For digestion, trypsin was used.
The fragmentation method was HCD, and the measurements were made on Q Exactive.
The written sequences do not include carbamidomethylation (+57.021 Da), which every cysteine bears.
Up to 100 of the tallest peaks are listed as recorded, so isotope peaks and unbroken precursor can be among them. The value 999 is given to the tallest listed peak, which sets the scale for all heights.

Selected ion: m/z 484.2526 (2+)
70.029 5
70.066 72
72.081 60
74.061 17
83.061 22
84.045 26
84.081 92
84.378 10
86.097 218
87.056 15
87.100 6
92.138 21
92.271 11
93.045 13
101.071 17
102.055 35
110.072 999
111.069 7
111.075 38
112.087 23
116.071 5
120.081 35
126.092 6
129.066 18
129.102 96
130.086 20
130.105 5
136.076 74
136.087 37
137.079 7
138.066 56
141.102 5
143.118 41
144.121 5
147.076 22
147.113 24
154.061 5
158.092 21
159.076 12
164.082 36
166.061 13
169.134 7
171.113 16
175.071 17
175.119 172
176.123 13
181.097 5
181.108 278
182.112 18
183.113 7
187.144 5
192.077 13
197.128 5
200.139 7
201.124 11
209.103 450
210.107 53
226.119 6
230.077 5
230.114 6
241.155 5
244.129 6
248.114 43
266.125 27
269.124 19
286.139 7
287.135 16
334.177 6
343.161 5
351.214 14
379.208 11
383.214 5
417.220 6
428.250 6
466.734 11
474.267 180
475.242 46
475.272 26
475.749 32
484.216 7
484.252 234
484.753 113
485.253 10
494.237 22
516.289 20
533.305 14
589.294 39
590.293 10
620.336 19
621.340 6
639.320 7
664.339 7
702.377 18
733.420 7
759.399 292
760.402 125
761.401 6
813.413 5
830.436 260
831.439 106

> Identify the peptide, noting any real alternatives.
HAGLDGIER
Confidence: near certain

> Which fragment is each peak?
- 84.045: immonium E-H2O
- 86.097: immonium L/I
- 87.100: immonium L/I M+1
- 101.071: AG-CO internal
- 102.055: immonium E
- 110.072: immonium H
- 111.075: immonium H M+1
- 112.087: immonium R-NH3
- 129.066: AG internal
- 143.118: GL-CO internal
- 144.121: GL-CO internal M+1
- 158.092: y1-NH3
- 171.113: GL internal
- 175.119: y1
- 176.123: y1 M+1
- 181.108: a2
- 182.112: a2 M+1
- 209.103: b2
- 210.107: b2 M+1
- 248.114: b3-H2O
- 266.125: b3
- 286.139: GLD internal
- 287.135: y2-NH3
- 343.161: GLDG internal
- 351.214: a4
- 379.208: b4
- 474.267: y4
- 475.242: precursor-H2O^2
- 475.272: y4 M+1
- 484.252: precursor^2
- 484.753: precursor^2 M+1
- 485.253: precursor^2 M+2
- 494.237: b5
- 589.294: y5
- 590.293: y5 M+1
- 664.339: b7
- 702.377: y6
- 759.399: y7
- 760.402: y7 M+1
- 761.401: y7 M+2
- 813.413: y8-NH3
- 830.436: y8
- 831.439: y8 M+1

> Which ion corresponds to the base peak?
m/z 110.072 = immonium H; the immonium ion of histidine.

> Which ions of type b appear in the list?
b2, b3, b4, b5 and b7.

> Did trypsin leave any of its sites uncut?
No, none.